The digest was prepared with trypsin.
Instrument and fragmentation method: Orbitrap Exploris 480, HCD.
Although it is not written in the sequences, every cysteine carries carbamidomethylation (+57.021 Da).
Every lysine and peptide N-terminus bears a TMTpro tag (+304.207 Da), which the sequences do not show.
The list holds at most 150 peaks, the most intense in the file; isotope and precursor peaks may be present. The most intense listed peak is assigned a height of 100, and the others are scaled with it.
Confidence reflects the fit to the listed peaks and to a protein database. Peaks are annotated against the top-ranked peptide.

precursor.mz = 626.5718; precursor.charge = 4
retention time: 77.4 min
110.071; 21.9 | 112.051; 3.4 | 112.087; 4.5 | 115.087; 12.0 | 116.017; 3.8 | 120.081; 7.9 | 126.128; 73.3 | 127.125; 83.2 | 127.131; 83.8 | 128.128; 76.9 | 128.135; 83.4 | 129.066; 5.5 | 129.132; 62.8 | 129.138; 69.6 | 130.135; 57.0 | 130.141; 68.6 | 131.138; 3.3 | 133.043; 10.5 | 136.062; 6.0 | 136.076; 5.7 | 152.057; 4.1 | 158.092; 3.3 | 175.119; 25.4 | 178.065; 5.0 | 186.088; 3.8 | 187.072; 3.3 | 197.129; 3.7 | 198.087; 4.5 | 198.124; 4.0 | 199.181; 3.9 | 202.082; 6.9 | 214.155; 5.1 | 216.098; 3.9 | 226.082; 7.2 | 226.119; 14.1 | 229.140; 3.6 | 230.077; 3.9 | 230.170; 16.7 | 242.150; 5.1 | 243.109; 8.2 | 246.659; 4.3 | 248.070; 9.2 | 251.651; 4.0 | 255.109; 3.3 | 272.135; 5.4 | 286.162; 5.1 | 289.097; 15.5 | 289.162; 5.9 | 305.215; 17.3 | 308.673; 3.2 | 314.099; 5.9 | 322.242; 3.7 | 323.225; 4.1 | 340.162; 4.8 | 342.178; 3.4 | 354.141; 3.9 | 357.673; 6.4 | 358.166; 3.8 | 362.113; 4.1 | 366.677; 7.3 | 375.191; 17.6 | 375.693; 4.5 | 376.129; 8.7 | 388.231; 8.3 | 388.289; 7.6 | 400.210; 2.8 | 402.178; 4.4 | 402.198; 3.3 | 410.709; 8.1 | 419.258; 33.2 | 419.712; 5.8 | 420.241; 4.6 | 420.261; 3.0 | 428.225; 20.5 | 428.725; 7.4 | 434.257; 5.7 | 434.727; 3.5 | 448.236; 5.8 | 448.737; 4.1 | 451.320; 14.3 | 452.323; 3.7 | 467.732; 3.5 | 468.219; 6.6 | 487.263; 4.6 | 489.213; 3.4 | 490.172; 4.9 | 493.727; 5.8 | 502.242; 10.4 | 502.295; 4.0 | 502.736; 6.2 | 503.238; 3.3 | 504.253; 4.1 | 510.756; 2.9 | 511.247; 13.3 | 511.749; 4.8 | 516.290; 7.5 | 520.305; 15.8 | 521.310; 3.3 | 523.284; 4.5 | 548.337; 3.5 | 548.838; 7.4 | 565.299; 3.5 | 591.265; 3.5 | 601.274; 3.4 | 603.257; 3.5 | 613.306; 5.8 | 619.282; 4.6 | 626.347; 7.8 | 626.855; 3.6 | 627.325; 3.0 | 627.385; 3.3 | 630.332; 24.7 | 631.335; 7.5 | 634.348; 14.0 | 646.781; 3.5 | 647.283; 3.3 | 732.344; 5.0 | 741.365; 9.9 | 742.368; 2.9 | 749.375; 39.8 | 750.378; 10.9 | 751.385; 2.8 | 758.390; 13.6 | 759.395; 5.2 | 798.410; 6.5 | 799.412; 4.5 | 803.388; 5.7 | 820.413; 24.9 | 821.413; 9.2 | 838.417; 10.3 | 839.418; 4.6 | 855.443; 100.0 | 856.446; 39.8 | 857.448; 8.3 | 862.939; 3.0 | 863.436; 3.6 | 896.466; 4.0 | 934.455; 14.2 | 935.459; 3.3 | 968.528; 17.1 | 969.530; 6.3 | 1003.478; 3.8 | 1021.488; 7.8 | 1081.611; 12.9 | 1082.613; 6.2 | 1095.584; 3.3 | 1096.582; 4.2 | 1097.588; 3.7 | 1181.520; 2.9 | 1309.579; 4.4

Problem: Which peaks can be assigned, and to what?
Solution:
  855.443 y7+
  127.131 reporter ion
  128.135 reporter ion
  127.125 reporter ion
  128.128 reporter ion
  126.128 reporter ion
  129.138 reporter ion
  130.141 reporter ion
  129.132 reporter ion
  130.135 reporter ion
  749.375 b4+
  856.446 y7+ isotope
  419.258 b1+
  175.119 y1+
  820.413 b5+
  630.332 y5+
  428.225 y7++
  305.215 cleaved tag
  968.528 y8+
  520.305 b2+
  289.097 internal CQ
  934.455 b6+
  226.119 internal PQ
  634.348 b3+
  758.390 y6+
  1081.611 y9+
  750.378 b4+ isotope
  133.043 immonium C(cam)
  838.417 y7-NH3+
  741.365 y6-NH3+
  248.070 internal SC
  821.413 b5+ isotope
  376.129 internal SCQ
  388.231 y3+
  857.448 y7+ 2nd isotope
  243.109 internal QN
  1021.488 b7+
  631.335 y5+ isotope
  516.290 y4+
  428.725 y7++ isotope
  202.082 internal NS
  468.219 internal PQNQ
  969.530 y8+ isotope
  1082.613 y9+ isotope
  289.162 y2+
  613.306 y5-NH3+
  419.712 y7-NH3++
  803.388 b5-NH3+
  272.135 y2-NH3+
  759.395 y6+ isotope
  242.150 internal QI
  214.155 internal QI-CO
  732.344 b4-NH3+
  490.172 internal NSCQ
  340.162 internal PQN
  839.418 y7-NH3+ isotope
  112.087 immonium R-NH3
  198.087 internal TN-H2O
  1309.579 b9+
  402.178 internal CQI
  362.113 internal NSC
  502.295 b2-H2O+
  198.124 internal PQ-CO
  216.098 internal TN
  230.077 internal ND
  1003.478 b7-H2O+
  186.088 internal AN
  342.178 internal NQV
  489.213 internal SCQI
  131.138 reporter ion
  187.072 internal DA
  521.310 b2+ isotope
  158.092 y1-NH3+
  935.459 b6+ isotope
  420.261 b1+ isotope
  742.368 y6-NH3+ isotope
  1181.520 b8+
  751.385 b4+ 2nd isotope

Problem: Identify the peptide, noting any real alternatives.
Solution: NTNDANSCQIIIPQNQVNR (confidence 0.99)

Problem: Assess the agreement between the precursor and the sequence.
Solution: By calculation the m/z is 626.5715, which means an error of +0.4 ppm.

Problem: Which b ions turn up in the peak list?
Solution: b1, b2, b3, b4, b5, b6, b7, b8 and b9.